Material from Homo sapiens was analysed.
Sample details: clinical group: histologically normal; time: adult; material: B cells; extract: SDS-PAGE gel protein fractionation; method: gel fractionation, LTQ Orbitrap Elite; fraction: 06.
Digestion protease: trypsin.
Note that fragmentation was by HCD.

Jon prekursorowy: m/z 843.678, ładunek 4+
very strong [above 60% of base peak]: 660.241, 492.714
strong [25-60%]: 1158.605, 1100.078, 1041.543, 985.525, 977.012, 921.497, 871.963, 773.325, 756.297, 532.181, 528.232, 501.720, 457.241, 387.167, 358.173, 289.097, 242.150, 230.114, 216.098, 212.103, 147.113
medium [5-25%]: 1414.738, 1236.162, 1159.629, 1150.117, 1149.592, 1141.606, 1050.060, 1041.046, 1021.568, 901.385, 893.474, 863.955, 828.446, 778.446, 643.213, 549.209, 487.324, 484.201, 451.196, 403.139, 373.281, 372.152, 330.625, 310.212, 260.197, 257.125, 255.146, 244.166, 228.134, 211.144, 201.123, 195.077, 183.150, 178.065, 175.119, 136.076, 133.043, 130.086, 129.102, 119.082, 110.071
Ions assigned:
  147.113 y1
  260.197 y2
  373.281 y3
  487.324 y4
  244.166 y4^2
  778.446 y6
  893.474 y7
  1021.568 y8
  1414.738 y11
  828.446 y13^2
  871.963 y14^2
  921.497 y15^2
  985.525 y16^2
  1100.078 y18^2
  289.097 b2
  403.139 b3
  532.181 b4
  660.241 b5
  773.325 b6
  901.385 b7
  129.102 y1-H2O
  130.086 y1-NH3
  1141.606 y9-NH3
  977.012 y16-NH3^2
  1041.046 y17-NH3^2
  643.213 b5-NH3
  756.297 b6-NH3
  133.043 a1
  201.123 int. VT
  212.103 int. QT-H2O
  216.098 int. SQ
  228.134 int. QV
  230.114 int. QT
  242.150 int. QL
  257.125 int. QQ
  358.173 int. TQQ
  372.152 int. QNE
  457.241 int. VTQQ
  110.071 imm(H)
  136.076 imm(Y)
  1041.543 y17-NH3^2 iso1
Assignment: C[+57.0215]QNEQLQTAVTQQVSQIQQHKDQYNLLK at M+1 (0.90)
Mods: carbamidomethylation on C1; Formula: C142H232N44O49S; Calculated mass: 3369.6736 Da; Bonds covered: 19 of 27; Protein: General vesicular transport factor p115 (USO1, O60763); Location: 678-705; Organism: Homo sapiens; Neutral mass: 3370.683 Da (M+1 peak)